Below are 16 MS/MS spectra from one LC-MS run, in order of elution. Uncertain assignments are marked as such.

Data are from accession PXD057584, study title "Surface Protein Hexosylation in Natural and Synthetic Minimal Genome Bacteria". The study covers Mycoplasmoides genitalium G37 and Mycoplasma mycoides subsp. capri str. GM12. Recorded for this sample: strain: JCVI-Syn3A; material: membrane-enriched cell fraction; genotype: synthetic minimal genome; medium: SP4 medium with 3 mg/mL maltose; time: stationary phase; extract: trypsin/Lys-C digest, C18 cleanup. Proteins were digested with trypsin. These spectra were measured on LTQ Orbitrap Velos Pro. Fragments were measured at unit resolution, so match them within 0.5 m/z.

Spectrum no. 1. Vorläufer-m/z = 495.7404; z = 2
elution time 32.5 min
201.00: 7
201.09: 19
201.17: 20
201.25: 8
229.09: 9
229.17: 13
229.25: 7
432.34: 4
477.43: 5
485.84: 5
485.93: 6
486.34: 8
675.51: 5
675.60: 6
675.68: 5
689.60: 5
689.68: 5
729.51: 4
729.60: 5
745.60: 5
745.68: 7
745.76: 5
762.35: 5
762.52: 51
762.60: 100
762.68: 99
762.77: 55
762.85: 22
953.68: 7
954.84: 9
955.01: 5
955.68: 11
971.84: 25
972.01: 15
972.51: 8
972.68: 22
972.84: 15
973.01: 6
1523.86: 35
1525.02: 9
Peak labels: 432.34 -> y4; 675.60 -> y6 +DQ; 762.60 -> y7 +S; 229.17 -> b2 +DI; 729.60 -> b7; 745.68 -> y7-NH3; 201.17 -> a2
Sequence: DISDQGIDK [60%] or something else [40%]

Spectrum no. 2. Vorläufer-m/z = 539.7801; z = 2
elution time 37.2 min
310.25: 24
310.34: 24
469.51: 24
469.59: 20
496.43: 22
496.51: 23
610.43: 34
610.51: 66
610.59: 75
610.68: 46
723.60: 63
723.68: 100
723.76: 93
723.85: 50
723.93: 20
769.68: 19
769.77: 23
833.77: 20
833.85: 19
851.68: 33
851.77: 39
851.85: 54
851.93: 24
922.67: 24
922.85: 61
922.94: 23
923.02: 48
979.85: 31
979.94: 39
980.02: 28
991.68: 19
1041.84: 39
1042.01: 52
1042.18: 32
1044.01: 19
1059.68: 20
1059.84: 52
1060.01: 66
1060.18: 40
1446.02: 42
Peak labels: 310.25 -> y2 +YK; 496.51 -> y4 +GE; 610.59 -> y5 +N; 723.68 -> y6 +L; 851.85 -> y7 +Q; 922.85 -> y8 +A; 979.94 -> y9 +G; 469.51 -> b5; 769.77 -> b8 +NGE; 833.77 -> y7-H2O
Sequence: VGAQLNGEYK [90%]
Formula: C47H75N13O16 | Calculated monoisotopic mass: 1077.5455 Da

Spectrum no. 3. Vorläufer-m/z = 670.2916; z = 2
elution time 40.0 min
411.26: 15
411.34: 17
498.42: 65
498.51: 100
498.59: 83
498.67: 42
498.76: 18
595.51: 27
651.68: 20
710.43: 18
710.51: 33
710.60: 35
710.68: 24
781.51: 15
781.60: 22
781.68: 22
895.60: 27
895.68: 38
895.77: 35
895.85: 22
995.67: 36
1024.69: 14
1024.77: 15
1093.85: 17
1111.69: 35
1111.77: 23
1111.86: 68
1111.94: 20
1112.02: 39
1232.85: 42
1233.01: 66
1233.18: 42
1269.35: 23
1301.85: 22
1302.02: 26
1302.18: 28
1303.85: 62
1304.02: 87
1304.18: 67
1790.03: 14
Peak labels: 595.51 -> y5; 710.60 -> y6 +D; 781.60 -> y7 +A; 895.68 -> y8 +N; 1024.77 -> y9 +E; 1111.86 -> y10 +S
Sequence: DLSENADYDAAR [90%]
Formula: C54H82N16O24 | Calculated monoisotopic mass: 1338.5688 Da

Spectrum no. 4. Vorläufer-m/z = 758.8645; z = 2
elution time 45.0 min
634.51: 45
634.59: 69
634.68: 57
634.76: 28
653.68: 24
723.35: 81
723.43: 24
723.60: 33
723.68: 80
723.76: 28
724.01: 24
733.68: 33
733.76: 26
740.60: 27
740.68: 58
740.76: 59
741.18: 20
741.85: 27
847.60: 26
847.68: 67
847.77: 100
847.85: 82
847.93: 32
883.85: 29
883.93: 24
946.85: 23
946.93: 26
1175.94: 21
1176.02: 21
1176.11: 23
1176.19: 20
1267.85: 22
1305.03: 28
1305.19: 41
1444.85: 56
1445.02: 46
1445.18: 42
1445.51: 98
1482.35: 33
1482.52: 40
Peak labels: 634.59 -> y5; 733.68 -> y6 +V; 847.77 -> y7 +N; 946.93 -> y8 +V; 1175.94 -> y10 +ND; 1305.03 -> y11 +E; 883.85 -> b8
Sequence: VLENDVNVNEDTR [65%] or something else [35%]

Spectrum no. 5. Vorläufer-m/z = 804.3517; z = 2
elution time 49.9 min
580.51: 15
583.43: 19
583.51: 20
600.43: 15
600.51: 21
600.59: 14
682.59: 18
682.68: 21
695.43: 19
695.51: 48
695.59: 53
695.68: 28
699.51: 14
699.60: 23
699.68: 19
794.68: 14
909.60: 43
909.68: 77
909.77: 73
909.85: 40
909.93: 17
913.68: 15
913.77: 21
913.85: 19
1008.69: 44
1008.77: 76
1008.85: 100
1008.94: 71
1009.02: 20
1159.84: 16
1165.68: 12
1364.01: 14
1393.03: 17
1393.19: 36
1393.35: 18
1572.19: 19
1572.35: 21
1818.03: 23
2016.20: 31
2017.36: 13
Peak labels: 580.51 -> y5; 695.59 -> y6 +D; 794.68 -> y7 +V; 909.68 -> y8 +D; 1008.85 -> y9 +V; 600.51 -> b6; 699.60 -> b7 +V; 913.77 -> b9 +DV; 583.51 -> b6-NH3; 682.68 -> b7-NH3
Sequence: GGEENIVDVDSC[Carbamidomethyl]ASR [90%]
Formula: C62H102N20O28S | Calculated monoisotopic mass: 1606.6893 Da

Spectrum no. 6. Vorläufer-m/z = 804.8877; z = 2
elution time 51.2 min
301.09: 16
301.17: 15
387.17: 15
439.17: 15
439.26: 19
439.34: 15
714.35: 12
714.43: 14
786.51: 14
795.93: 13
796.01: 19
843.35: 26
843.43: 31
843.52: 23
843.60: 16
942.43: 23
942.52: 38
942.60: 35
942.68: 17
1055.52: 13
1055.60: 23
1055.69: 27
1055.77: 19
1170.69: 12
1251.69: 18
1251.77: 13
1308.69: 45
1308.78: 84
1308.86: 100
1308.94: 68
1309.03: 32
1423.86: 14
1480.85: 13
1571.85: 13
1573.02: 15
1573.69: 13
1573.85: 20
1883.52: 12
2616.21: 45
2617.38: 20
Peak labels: 439.26 -> y3 +TYR; 714.43 -> y5 +C[Carbamidomethyl]D; 843.43 -> y6 +E; 942.52 -> y7 +V; 1251.69 -> y10 +PVL; 1308.86 -> y11 +G; 1423.86 -> y12 +N[Deamidated]; 1480.85 -> y13 +G; 301.09 -> b3 +KGN[Deamidated]; 1170.69 -> b11; 1055.52 -> y8 or b10; 796.01 -> parent-H2O++
Sequence: KGN[Deamidated]GPVLVEC[Carbamidomethyl]DTYR [99%]
Formula: C68H109N19O24S | Calculated monoisotopic mass: 1607.7614 Da

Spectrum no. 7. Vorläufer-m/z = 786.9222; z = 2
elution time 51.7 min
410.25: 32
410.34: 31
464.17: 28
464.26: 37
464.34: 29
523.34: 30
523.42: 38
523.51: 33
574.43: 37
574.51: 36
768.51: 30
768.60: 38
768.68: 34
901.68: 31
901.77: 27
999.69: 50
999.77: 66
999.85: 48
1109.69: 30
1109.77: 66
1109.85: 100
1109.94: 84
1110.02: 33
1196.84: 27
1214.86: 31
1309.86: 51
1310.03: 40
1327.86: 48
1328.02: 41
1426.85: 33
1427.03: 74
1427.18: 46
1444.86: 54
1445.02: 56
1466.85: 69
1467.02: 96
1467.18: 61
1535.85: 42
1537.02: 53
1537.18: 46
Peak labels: 574.43 -> y5; 901.68 -> y8 +IVD; 1109.85 -> y10 +HA; 1445.02 -> y13 +GYD; 464.26 -> b4; 999.77 -> b9; 1214.86 -> b11 +QS; 1327.86 -> b12 +I; 1427.03 -> b13 +V; 1196.84 -> b11-H2O; 1309.86 -> b12-H2O
Sequence: KGYDHAIVDQSIVK [99%]
Formula: C70H113N19O22 | Calculated monoisotopic mass: 1571.8308 Da

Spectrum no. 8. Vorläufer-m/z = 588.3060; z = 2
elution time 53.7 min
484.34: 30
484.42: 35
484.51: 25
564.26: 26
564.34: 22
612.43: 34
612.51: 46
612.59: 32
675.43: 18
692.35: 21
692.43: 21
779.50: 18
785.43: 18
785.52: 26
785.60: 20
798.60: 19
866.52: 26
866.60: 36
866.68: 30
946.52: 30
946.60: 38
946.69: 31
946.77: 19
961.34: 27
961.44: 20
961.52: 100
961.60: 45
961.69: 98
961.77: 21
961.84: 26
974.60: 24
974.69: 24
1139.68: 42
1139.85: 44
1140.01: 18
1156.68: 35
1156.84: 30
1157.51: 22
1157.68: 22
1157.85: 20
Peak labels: 675.43 -> y5; 961.52 -> y8 +NTA; 866.60 -> b8; 484.51 -> b5-NH3
Sequence: TINTAHVEYK [35%] or something else [65%]

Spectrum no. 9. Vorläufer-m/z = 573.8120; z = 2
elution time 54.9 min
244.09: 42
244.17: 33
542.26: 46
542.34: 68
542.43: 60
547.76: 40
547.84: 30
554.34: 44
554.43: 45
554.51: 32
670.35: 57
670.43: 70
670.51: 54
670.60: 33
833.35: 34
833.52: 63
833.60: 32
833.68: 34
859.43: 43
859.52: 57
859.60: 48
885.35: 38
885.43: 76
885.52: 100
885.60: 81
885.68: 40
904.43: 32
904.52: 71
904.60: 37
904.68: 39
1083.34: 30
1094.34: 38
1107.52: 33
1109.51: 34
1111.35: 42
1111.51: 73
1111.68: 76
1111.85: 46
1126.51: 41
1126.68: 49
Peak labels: 244.09 -> y2 +PK; 542.34 -> y5 +ANL; 670.43 -> y6 +Q; 833.52 -> y7 +Y; 904.52 -> y8 +A
Sequence: ELAYQANLPK [85%] or something else [15%]
Formula: C52H83N13O16 | Calculated monoisotopic mass: 1145.6081 Da

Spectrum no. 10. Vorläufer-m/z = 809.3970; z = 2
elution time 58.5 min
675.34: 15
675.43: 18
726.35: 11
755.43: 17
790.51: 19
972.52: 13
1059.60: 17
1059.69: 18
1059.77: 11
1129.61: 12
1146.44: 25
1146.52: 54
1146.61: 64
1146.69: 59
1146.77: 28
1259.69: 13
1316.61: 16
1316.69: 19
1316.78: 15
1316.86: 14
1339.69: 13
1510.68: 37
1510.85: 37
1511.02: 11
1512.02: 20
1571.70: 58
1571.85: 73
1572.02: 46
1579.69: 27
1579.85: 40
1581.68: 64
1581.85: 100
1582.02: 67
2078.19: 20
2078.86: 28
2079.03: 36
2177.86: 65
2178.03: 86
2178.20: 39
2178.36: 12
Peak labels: 972.52 -> y8; 1059.69 -> y9 +S; 1146.61 -> y10 +S; 1259.69 -> y11 +I; 1316.69 -> y12 +G; 726.35 -> y6-H2O; 1129.61 -> y10-NH3; 1339.69 -> b12-H2O
Sequence: WN[Deamidated]GISSNNQELINK [85%] or something else [15%]
Formula: C69H108N20O25 | Calculated monoisotopic mass: 1616.7794 Da

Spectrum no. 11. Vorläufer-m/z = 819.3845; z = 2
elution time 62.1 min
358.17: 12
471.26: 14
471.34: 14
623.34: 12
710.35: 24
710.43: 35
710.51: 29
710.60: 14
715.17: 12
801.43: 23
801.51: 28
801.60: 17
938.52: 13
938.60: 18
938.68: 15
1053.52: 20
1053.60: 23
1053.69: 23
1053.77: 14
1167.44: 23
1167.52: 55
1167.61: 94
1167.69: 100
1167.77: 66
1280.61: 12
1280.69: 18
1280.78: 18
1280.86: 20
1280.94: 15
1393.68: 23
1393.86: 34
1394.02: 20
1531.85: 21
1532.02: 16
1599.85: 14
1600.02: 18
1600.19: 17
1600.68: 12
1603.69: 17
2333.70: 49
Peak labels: 623.34 -> y5; 710.43 -> y6 +S; 938.60 -> y8 +DL; 1053.69 -> y9 +D; 1167.69 -> y10 +N; 1280.86 -> y11 +I; 1393.86 -> y12 +L; 358.17 -> b3 +N[Deamidated]EL; 471.26 -> b4 +I
Sequence: N[Deamidated]ELINDDLSNQAYK [85%] or something else [15%]
Formula: C69H108N18O28 | Calculated monoisotopic mass: 1636.7580 Da

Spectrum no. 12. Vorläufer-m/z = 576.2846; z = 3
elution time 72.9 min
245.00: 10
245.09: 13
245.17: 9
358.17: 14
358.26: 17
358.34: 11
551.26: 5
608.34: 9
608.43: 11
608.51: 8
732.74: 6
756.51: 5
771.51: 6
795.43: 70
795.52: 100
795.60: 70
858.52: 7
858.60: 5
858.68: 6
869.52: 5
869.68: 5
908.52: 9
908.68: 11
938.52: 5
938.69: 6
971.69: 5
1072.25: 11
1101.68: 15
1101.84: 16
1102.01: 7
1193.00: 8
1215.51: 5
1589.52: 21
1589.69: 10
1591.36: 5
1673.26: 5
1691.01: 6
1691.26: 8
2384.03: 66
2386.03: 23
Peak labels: 608.43 -> y5; 771.51 -> y6 +Y; 858.52 -> y7 +S; 971.69 -> y8 +I; 245.09 -> b2 +ED; 756.51 -> b7; 869.52 -> b8 +I; 938.69 -> b9-H2O; 1101.68 -> b10-H2O
Sequence: EDNNLAVISYGNVYR [90%]
Formula: C75H115N21O26 | Calculated monoisotopic mass: 1725.8322 Da

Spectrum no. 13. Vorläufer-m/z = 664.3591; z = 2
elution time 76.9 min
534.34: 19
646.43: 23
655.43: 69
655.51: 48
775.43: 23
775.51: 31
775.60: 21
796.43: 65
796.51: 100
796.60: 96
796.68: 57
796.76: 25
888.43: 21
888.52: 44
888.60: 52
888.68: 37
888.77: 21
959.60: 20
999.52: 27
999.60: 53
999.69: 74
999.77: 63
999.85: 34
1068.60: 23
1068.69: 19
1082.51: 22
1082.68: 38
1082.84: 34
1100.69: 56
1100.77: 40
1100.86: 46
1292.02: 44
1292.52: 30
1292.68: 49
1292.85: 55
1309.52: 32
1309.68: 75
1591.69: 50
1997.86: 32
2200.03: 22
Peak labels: 646.43 -> y6; 775.51 -> y7 +E; 888.60 -> y8 +L; 1068.60 -> b10; 655.43 -> parent-H2O++
Sequence: PDNILETGIDIK [85%] or something else [15%]
Formula: C58H98N14O21 | Calculated monoisotopic mass: 1326.7031 Da

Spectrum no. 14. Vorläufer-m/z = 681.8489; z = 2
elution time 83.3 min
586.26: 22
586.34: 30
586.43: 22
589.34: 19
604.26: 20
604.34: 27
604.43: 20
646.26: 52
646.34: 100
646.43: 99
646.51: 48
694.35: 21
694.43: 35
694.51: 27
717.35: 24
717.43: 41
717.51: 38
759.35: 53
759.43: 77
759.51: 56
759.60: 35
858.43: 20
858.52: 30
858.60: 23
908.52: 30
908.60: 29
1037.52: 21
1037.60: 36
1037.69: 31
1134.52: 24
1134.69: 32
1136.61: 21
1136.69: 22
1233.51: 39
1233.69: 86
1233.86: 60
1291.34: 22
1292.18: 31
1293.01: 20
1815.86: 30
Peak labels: 589.34 -> y5; 646.34 -> y6 +G; 759.43 -> y7 +L; 858.52 -> y8 +V; 1134.69 -> y10 +EF; 1233.69 -> y11 +V; 604.34 -> b5; 717.43 -> b6 +L; 586.34 -> b5-H2O
Sequence: EVEFVLGDIEGR [99%]
Formula: C60H95N15O21 | Calculated monoisotopic mass: 1361.6827 Da

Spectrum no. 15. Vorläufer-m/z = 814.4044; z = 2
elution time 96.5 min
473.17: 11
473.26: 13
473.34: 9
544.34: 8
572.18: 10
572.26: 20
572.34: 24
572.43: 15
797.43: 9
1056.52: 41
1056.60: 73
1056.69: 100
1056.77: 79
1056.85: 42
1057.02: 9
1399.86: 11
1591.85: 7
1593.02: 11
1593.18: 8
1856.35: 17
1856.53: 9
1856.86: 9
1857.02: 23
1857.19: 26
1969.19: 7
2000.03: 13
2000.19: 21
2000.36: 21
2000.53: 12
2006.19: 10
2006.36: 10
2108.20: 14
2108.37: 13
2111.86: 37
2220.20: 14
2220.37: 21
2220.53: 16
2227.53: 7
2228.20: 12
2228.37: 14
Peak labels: 1056.69 -> y9; 1399.86 -> y12 +EDV; 473.26 -> b4; 572.34 -> b5 +V; 797.43 -> b7 +PQ; 544.34 -> a5
Sequence: DIEDVPQEVQ[Deamidated]DVLK [30%] or DIEDVPQ[Deamidated]EVQDVLK [5%] or something else [65%]
The doubt is over which residue is modified.

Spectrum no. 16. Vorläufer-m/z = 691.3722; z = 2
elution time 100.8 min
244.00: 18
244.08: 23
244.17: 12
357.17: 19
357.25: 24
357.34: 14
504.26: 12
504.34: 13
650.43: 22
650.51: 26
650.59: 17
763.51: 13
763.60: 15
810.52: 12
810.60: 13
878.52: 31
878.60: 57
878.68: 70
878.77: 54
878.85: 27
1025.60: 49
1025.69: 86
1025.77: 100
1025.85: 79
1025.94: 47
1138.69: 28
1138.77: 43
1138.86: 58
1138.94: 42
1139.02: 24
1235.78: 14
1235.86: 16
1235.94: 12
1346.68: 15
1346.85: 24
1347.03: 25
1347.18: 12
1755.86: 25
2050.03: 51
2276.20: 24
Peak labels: 650.51 -> y5; 763.60 -> y6 +I; 878.68 -> y7 +D; 1025.77 -> y8 +F; 1138.86 -> y9 +L; 244.08 -> b2 +DQ; 357.25 -> b3 +L; 504.34 -> b4 +F; 1235.86 -> b10
Sequence: DQLFDINYLIK [90%]
Formula: C65H100N14O19 | Calculated monoisotopic mass: 1380.7289 Da